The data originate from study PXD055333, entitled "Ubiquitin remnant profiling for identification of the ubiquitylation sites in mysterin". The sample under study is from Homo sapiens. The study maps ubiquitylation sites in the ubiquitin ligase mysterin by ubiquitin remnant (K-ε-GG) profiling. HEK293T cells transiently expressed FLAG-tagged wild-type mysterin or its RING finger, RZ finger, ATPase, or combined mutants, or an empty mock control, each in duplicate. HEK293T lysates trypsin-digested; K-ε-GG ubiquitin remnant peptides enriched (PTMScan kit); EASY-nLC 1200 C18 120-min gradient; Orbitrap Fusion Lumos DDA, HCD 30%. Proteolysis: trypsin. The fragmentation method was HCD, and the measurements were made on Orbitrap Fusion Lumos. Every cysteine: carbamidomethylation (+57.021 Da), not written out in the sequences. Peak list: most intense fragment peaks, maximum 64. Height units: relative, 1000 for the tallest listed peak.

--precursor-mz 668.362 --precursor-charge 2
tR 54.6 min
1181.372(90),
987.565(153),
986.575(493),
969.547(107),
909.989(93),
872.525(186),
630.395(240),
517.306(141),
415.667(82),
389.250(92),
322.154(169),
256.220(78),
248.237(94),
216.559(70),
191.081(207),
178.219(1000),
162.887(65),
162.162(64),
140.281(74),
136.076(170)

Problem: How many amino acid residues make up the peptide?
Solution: Residue count: 9.

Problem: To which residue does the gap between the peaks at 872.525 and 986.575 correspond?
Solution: A difference of 114.050 is observed; it matches asparagine (N), residue mass 114.043.

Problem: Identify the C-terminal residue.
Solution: Arginine [R].

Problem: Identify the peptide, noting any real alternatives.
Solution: YWNK(+114.04)LQTLR
Certainty: secure

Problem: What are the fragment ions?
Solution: 986.575 y7, 630.395 y5, 872.525 y6, 136.076 imm(Y), 322.154 a2, 517.306 y4, 969.547 y7-NH3, 389.250 y3

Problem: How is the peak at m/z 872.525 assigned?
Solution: That peak, m/z 872.525, is y6: the last 6 residues (KLQTLR), charge 1+.

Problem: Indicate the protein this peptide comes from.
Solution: 4'-phosphopantetheine phosphatase (PANK4, Q9NVE7), residues 484 to 492.

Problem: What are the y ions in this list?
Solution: y3, y4, y5, y6 and y7.